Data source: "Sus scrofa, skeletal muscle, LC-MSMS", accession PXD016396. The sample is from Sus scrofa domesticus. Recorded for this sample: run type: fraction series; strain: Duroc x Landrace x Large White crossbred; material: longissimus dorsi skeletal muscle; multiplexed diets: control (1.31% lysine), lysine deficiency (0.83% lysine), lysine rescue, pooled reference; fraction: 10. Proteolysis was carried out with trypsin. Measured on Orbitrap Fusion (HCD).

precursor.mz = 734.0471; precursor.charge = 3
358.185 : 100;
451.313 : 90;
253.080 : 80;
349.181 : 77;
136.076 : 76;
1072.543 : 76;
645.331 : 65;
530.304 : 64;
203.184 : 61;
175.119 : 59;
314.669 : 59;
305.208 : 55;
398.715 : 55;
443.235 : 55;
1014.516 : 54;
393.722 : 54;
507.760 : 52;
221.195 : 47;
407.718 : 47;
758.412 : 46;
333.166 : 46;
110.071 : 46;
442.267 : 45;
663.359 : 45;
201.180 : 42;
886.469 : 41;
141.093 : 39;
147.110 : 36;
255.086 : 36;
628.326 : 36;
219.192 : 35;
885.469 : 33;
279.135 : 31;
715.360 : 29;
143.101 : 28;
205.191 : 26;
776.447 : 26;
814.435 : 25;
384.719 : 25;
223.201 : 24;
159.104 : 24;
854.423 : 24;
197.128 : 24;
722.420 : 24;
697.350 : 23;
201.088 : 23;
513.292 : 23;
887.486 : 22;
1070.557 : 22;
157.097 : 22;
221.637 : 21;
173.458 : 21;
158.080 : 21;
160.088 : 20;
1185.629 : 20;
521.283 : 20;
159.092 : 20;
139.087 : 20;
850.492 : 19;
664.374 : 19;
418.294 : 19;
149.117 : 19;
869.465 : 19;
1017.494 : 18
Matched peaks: 175.12 y(1)+ +R | 530.30 y(4)+ +NLQ | 645.33 y(5)+ +D | 758.41 y(6)+ +I | 886.47 y(7)+ +Q | 1072.54 y(9)+ +GE | 1185.63 y(10)+ +L | 442.27 b(1)+ +[iTRAQ8plex]-H | 221.64 b(1)++ | 628.33 b(3)+ +AD | 314.67 b(3)++ | 715.36 b(4)+ +S | 358.19 b(4)++ | 814.44 b(5)+ +V | 407.72 b(5)++ | 885.47 b(6)+ +A | 443.24 b(6)++ | 1014.52 b(7)+ +E | 507.76 b(7)++ | 697.35 b(4)-H2O+ | 349.18 b(4)-H2O++ | 398.72 b(5)-H2O++ | 201.09 AE internal | 110.07 immonium H
Assignment: [iTRAQ8plex]-HADSVAELGEQIDNLQR picked at isotope +1
Assignment confidence: strong, 90%
Modifications: an iTRAQ 8-plex tag on the N-terminus
Elemental formula: C85[13C]7H151N28[15N]O33
Calculated monoisotopic mass: 2198.1234 Da
Explained intensity: 47%
Cleavages seen: 12 of 16
Stretches of unproven order: A2-D3, G9-E10, N14-Q16